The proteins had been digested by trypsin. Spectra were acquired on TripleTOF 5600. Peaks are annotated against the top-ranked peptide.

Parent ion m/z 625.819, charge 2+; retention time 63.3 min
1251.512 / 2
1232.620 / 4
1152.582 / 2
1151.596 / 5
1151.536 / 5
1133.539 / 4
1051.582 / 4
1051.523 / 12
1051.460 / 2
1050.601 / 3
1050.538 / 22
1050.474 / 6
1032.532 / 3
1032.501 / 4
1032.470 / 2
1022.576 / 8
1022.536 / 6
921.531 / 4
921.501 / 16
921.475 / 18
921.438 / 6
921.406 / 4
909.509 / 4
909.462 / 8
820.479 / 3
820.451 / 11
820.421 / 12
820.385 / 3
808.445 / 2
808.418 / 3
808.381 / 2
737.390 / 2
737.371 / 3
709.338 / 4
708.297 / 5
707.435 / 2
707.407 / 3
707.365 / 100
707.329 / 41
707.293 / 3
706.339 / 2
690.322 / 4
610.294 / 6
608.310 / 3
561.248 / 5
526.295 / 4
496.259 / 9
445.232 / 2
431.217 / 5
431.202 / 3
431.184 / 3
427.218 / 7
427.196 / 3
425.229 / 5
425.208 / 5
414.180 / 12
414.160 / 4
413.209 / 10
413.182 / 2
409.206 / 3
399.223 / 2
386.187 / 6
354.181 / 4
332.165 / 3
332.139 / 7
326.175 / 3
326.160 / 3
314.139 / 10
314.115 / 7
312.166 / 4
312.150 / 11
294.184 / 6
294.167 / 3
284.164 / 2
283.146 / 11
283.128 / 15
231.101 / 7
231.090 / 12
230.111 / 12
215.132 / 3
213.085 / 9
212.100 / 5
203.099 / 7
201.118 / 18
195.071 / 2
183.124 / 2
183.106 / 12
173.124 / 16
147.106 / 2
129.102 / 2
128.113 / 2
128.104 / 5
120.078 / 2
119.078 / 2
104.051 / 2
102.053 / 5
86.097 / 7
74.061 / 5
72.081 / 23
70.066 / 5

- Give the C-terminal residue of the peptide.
  Lysine (K).

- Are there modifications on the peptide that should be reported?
  No.

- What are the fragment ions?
  294.184: y2 +FK
425.229: y3 +M
496.259: y4 +A
610.294: y5 +N
707.365: y6 +P
354.181: y6(2+)
820.451: y7 +L
921.475: y8 +T
1050.538: y9 +E
1151.596: y10 +T
201.118: b2 +VT
431.217: b4 +ET
129.102: y1-18
690.322: y6-17
1032.532: y9-18
1133.539: y10-18
183.106: b2-18
312.150: b3-18
413.209: b4-18
526.295: b5-18
737.390: b7-18
808.418: b8-18
173.124: a2
213.085: int(TE-18)
231.101: int(TE)
283.146: int(PNA)
414.180: int(PNAM)
445.232: int(TETL)
561.248: int(PNAMF)
70.066: imm P
72.081: imm V
74.061: imm T
86.097: imm L/I
102.053: imm E
104.051: imm M
1051.523: y9 iso1
1152.582: y10 iso1

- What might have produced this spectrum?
  1) VTETLPNAMFK | near certain

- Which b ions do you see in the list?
  b2 and b4.